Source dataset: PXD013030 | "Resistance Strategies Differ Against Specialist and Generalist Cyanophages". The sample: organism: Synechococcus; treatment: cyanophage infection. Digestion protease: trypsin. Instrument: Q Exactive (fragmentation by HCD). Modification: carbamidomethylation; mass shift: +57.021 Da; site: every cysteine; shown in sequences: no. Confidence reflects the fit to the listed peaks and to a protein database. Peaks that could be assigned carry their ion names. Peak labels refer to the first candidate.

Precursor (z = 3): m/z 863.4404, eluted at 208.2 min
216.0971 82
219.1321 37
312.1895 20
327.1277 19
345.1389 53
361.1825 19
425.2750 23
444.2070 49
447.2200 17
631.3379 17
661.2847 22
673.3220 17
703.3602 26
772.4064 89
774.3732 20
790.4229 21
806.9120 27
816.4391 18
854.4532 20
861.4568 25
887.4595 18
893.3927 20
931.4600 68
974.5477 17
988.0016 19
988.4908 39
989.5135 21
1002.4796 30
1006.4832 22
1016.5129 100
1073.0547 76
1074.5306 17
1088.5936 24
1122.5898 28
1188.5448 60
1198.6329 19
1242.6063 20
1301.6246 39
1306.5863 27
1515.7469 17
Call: unassigned
Precursor neutral mass: 2587.299 Da